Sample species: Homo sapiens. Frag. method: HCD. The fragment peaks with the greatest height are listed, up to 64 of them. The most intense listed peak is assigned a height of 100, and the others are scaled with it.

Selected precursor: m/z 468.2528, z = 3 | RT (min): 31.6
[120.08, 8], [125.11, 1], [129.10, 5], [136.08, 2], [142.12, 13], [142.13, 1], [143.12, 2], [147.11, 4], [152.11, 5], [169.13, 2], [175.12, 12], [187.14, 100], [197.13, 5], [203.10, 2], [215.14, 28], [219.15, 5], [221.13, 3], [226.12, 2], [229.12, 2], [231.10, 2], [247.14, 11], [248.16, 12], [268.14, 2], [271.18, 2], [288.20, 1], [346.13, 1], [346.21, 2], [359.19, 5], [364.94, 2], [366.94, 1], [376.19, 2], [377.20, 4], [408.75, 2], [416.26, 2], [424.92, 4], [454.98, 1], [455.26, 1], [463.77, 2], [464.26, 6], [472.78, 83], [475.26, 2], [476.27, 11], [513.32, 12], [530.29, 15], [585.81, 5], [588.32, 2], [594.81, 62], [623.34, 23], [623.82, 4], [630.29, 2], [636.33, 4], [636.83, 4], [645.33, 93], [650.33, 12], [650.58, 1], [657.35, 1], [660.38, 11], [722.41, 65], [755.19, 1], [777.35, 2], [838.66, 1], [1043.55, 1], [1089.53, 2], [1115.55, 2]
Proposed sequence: LTEDQRFPQLR
Confidence: 0.99
Modified residues: none
Elemental formula: C61H99N19O19
Precursor mass error: +0.1 ppm
Organism: Homo sapiens
Observed mass: 1401.737 Da
What each peak is: 120.08 F immonium; 175.12 y1; 187.14 a2; 197.13 b2-H2O; 203.10 internal-TE-CO; 215.14 b2; 226.12 internal-PQ; 231.10 internal-TE; 271.18 y2-NH3; 288.20 y2; 346.13 internal-TED; 408.75 y6²⁺; 416.26 y3; 464.26 y7-NH3²⁺; 472.78 y7²⁺; 513.32 y4; 530.29 y8²⁺; 585.81 y9-H2O²⁺; 594.81 y9²⁺; 636.33 y10-H2O²⁺; 636.83 y10-NH3²⁺; 645.33 y10²⁺; 660.38 y5; 1115.55 b9